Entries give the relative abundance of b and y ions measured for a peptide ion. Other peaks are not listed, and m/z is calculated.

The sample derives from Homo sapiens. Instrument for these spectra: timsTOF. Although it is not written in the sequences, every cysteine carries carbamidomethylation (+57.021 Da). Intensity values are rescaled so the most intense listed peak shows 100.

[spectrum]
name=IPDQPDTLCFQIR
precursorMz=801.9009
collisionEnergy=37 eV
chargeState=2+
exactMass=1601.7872
288.203=29.47 <y2>
326.171=31.40 <b3>
454.230=100.00 <b4>
563.330=25.12 <y4>
666.309=32.37 <b6>
723.361=47.34 <y5>
767.357=41.06 <b7>
836.445=46.85 <y6>
880.441=10.63 <b8>
937.492=13.05 <y7>
1052.519=28.03 <y8>
1149.572=35.25 <y9>
1277.631=35.25 <y10>
1392.658=24.16 <y11>
1428.683=12.56 <b12>

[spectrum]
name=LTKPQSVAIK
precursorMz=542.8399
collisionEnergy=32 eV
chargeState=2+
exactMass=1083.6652
215.139=42.43 <b2>
440.287=33.79 <b4>
517.334=11.35 <y5>
645.393=38.92 <y6>
742.446=19.73 <y7>
754.446=21.89 <b7>
870.541=100.00 <y8>

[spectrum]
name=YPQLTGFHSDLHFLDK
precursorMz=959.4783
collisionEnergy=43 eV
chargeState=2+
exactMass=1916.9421
262.140=85.11 <y2>
389.182=40.50 <b3>
522.292=44.63 <y4>
603.314=100.00 <b5>
659.351=63.62 <y5>
772.435=60.35 <y6>
807.404=20.67 <b7>
1111.553=28.93 <y9>
1146.521=44.63 <b10>
1258.621=58.69 <y10>
1315.643=32.23 <y11>
1396.664=41.33 <b12>

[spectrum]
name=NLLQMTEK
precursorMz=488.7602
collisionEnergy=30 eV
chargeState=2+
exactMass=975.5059
341.218=57.03 <b3>
377.203=71.83 <y3>
469.277=86.62 <b4>
508.244=97.90 <y4>
636.302=100.00 <y5>
701.365=30.27 <b6>
749.386=79.59 <y6>
830.408=35.21 <b7>
862.470=53.52 <y7>

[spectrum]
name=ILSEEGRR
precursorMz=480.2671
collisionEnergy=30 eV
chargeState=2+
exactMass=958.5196
227.175=27.69 <b2>
314.207=30.40 <b3>
331.220=16.15 <y2>
388.242=45.78 <y3>
517.284=42.70 <y4>
572.293=14.23 <b5>
629.314=46.53 <b6>
646.327=26.93 <y5>
733.359=100.00 <y6>
785.415=100.00 <b7>
846.443=57.71 <y7>

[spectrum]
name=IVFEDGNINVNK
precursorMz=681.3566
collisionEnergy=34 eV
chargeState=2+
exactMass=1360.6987
261.156=38.79 <y2>
360.224=100.00 <y3>
360.228=40.31 <b3>
474.267=48.51 <y4>
587.351=43.29 <y5>
604.298=62.70 <b5>
701.394=65.67 <y6>
758.416=92.53 <y7>
775.362=21.64 <b7>
873.442=97.75 <y8>
888.446=53.71 <b8>
1002.485=64.16 <y9>
1002.489=51.51 <b9>
1101.557=82.08 <b10>
1149.553=55.22 <y10>
1248.622=36.57 <y11>